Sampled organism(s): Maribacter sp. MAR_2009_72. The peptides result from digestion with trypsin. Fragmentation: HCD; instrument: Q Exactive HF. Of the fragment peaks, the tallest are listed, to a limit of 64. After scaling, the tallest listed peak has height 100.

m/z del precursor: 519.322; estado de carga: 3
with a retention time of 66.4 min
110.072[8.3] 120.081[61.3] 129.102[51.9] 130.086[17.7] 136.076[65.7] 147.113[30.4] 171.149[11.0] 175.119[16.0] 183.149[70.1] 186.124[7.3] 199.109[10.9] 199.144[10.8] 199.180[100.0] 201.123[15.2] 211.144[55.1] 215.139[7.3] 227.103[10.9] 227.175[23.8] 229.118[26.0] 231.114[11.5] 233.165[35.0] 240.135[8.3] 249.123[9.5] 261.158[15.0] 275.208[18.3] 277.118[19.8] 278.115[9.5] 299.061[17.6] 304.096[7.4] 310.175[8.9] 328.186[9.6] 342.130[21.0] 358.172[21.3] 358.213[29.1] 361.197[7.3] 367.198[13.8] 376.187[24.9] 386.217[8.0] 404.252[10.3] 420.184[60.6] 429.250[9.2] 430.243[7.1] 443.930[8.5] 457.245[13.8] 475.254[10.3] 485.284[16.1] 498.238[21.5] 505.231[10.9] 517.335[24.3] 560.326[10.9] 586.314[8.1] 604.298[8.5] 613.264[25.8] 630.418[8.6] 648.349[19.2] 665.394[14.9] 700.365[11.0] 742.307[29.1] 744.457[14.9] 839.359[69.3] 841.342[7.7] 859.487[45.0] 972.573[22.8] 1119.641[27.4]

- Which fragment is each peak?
  147.113 is y1 | 275.208 is y2 | 404.252 is y3 | 517.335 is y4 | 630.418 is y5 | 744.457 is y6 | 859.487 is y7 | 430.243 is y7²⁺ | 972.573 is y8 | 1119.641 is y9 | 560.326 is y9²⁺ | 665.394 is y11²⁺ | 443.930 is y11³⁺ | 227.175 is b2 | 129.102 is y1-H2O | 130.086 is y1-NH3 | 199.180 is a2 | 358.213 is int. PLF | 376.187 is int. FIN[Deamidated] | 700.365 is int. PLFIN[Deamidated]N | 120.081 is immonium F

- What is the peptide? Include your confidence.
  LIPLFIN[Deamidated]NIIEKK
Confidence: 95%